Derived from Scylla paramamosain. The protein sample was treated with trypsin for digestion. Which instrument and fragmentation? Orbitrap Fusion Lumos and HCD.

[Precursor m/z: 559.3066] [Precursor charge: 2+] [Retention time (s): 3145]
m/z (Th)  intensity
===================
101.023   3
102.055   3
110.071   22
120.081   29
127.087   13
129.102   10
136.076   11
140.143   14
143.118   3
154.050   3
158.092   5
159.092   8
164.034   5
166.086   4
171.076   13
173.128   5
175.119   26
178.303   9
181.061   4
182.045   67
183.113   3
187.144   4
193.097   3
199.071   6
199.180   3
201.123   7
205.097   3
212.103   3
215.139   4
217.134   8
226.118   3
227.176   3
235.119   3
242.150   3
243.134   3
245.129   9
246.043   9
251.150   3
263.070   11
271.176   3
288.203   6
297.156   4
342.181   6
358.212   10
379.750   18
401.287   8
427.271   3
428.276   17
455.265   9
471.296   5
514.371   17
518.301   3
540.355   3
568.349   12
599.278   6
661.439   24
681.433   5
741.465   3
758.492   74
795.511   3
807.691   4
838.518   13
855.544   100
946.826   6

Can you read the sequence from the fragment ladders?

Converting the precursor at m/z 559.3066 (2+) to neutral mass gives 1116.599 Da.

y ions in order from the C-terminus, measured from water plus a proton (19.018):
y1 175.119: +156.101 = R
y2 288.203: +113.084 = L/I
y3 401.287: +113.084 = L/I
y4 514.371: +113.084 = L/I
y5 661.439: +147.068 = F
y6 758.492: +97.053 = P
y7 855.544: +97.052 = P
The whole peptide (MH+) lies 262.06 above the last y ion, matching a gap consistent with D + M(+15.99), or M + M

That gives (262.06 Da)PPFLLLR; these steps do not settle the rest. L stands for leucine or isoleucine, which have the same mass.

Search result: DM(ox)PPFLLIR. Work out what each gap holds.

DM(ox) weighs 262.062, for the gap of 262.06.
Peptide mass: 1116.600 Da (calculated).

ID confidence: firm
Fragment assignments: 175.119 [y1] | 288.203 [y2] | 401.287 [y3] | 514.371 [y4] | 661.439 [y5] | 758.492 [y6] | 379.750 [y6^2] | 855.544 [y7] | 428.276 [y7^2] | 263.070 [b2] | 158.092 [y1-17] | 271.176 [y2-17] | 741.465 [y6-17] | 838.518 [y7-17] | 199.071 [b2-64] | 199.180 [int LL-28] | 217.134 [int PF-28] | 227.176 [int LL] | 245.129 [int PF] | 342.181 [int PPF] | 358.212 [int PFL] | 455.265 [int PPFL] | 471.296 [int PFLL] | 568.349 [int PPFLL] | 681.433 [int PPFLLI] | 120.081 [immonium F]